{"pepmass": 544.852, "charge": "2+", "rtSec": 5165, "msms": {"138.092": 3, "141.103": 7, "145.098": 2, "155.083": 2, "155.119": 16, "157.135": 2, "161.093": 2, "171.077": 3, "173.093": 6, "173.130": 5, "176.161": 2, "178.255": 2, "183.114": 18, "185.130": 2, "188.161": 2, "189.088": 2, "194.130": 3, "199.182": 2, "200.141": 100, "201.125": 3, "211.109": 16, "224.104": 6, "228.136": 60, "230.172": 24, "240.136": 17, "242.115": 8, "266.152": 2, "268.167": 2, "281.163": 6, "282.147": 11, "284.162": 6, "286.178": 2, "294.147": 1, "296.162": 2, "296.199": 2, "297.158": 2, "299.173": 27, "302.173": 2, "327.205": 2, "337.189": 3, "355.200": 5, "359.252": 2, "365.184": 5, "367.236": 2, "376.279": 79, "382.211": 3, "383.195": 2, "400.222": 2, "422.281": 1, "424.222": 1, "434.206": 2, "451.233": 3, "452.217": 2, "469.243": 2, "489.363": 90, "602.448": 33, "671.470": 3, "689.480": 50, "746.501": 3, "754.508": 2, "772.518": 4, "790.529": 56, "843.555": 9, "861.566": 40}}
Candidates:
  NLATSLLK[TMT6plex] [almost certain]
Modified residues: a TMT 6/10/11-plex tag on K8
Theoretical neutral mass: 1087.6804 Da
Matched intensity: 87%
Bond coverage: 6 of 7
Protein's organism: Desulfitobacterium hafniense
Measured neutral mass: 1087.689 Da
Order taken from the database: N1-L2
Marked peaks: y(1) = 376.279 | y(2) = 489.363 | y(3) = 602.448 | y(4) = 689.480 | y(5) = 790.529 | y(6) = 861.566 | b(2) = 228.136 | b(3) = 299.173 | b(4) = 400.222 | y(1)-NH3 = 359.252 | y(4)-H2O = 671.470 | y(5)-H2O = 772.518 | y(6)-H2O = 843.555 | y(6)-H2O^2+ = 422.281 | b(2)-NH3 = 211.109 | b(3)-H2O = 281.163 | b(3)-NH3 = 282.147 | b(4)-H2O = 382.211 | b(4)-NH3 = 383.195 | b(5)-H2O = 469.243 | a(2) = 200.141 | internal AT-CO = 145.098 | internal AT-H2O = 155.083 | internal LA-CO = 157.135 | internal TS-CO = 161.093 | internal TS-H2O = 171.077 | internal AT = 173.093 | internal SL-CO = 173.130 | internal SL-H2O = 183.114 | internal LA = 185.130 | internal TS = 189.088 | internal SL = 201.125 | internal LAT-H2O = 268.167 | internal TSL-H2O = 284.162 | internal LAT = 286.178 | internal TSL = 302.173 | intact tag = 230.172

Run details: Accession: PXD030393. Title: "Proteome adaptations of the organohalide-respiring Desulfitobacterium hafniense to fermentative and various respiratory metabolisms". This one is from Desulfitobacterium hafniense DCB-2. The peptides come from proteins digested with trypsin. The instrument was Orbitrap Fusion Lumos, and the fragmentation method was HCD.